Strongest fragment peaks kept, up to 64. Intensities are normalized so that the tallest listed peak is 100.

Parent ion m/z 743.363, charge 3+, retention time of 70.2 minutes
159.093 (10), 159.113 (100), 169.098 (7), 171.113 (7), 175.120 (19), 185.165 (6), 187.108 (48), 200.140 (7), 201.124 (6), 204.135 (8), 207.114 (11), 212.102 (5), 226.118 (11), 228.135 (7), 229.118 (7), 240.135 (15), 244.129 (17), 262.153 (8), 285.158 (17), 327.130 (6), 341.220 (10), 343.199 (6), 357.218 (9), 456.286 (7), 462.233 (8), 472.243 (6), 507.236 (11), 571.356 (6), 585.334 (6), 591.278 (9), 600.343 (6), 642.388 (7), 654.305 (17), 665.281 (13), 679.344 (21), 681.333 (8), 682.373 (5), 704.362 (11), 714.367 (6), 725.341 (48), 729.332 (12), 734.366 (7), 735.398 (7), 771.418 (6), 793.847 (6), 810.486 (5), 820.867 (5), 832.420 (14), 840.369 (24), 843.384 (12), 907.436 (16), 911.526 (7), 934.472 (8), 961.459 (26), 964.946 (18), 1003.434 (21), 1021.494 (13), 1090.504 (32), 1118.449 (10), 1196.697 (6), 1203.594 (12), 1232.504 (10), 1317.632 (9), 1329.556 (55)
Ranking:
1. SVIDKVEKPNDYDAFNMSR, near certain
PTMs: none | Share of listed intensity explained: 62% | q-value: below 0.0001 | Source protein: Cystathionine beta-synthase (A0A8R2R3R1) | Taxon: Bombyx mori | Stretches of unproven order: S1-V2, N16-M17
Annotation: 159.113 a2+ | 169.098 b2-H2O+ | 175.120 y1+ | 187.108 b2+ | 201.124 internal ID-CO | 212.102 internal PN | 229.118 internal ID | 244.129 internal DK | 262.153 y2+ | 327.130 internal PND | 343.199 internal DKV | 456.286 internal VIDK | 472.243 internal DKVE | 507.236 y4+ | 642.388 b6+ | 654.305 y5+ | 665.281 y11++ | 681.333 y17+++ | 725.341 y6+ | 729.332 y12++ | 793.847 y13++ | 840.369 y7+ | 843.384 y14++ | 907.436 y15++ | 964.946 y16++ | 1003.434 y8+ | 1021.494 y17++ | 1118.449 y9+ | 1232.504 y10+ | 1329.556 y11+

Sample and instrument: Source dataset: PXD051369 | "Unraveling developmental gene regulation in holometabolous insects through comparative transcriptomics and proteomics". Organism: Bombyx mori. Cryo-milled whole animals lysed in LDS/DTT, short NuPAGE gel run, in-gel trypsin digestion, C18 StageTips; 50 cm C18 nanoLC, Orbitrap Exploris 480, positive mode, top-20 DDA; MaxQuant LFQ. Sample details: material: whole animal; time: pupa, day 3 post-pupation; stage: pupa. Peptides were generated by digestion with trypsin. Peptides were fragmented with HCD and the spectra were recorded on Orbitrap Exploris 480.